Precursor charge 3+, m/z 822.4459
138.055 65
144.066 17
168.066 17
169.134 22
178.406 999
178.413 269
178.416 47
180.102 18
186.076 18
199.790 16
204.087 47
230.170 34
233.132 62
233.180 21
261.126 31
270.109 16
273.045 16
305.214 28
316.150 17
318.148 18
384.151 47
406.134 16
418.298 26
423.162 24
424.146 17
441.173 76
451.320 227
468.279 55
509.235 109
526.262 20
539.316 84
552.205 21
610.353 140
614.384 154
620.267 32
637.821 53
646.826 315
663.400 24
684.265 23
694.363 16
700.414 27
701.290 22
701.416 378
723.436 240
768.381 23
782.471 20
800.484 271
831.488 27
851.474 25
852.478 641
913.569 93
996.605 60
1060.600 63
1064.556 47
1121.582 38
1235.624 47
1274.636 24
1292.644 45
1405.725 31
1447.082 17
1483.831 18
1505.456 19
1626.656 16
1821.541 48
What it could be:
1. (+304.21)-YAAIEPDGNGLM(+15.99)IVSYK(+304.21) [0.99]
Formula: C99[13C]14H179N21[15N]4O33S; Precursor error: -0.4 ppm; Matched intensity: 53%; Bond coverage: 15 of 16; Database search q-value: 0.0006; Source protein: NudC domain-containing protein 1 (NUDCD1, Q96RS6); Location: 234-250; Species: Homo sapiens; Termini: one end was not made by the enzyme; Order taken from the database: P6-D7
Ions assigned: 233.132 (internal-LM(+15.99)-CO); 261.126 (internal-LM(+15.99)); 270.109 (internal-PDG); 305.214 (whole tag); 318.148 (internal-GLM(+15.99)); 384.151 (internal-PDGN); 441.173 (internal-PDGNG); 451.320 (y1); 468.279 (b1); 539.316 (b2); 610.353 (b3); 614.384 (y2); 701.416 (y3); 723.436 (b4); 782.471 (y4-H2O); 800.484 (y4); 852.478 (b5); 913.569 (y5); 996.605 (y6-CH4SO); 1060.600 (y6); 1064.556 (b7); 1121.582 (b8); 1235.624 (b9); 1274.636 (b10-H2O); 1292.644 (b10); 1405.725 (b11)

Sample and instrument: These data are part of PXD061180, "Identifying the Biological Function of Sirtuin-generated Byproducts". Sample organism: Homo sapiens. Sample details: strain: HCT116; material: cell lysate; extract: soluble fraction after 48-58 °C heat gradient; multiplexed treatments: water control, O-acetyl-ADP-ribose, ADP-ribose, nicotinamide, NAD, AMP (1 mM each). Enzyme used for proteolysis: trypsin. Acquisition: HCD on Orbitrap Fusion Lumos.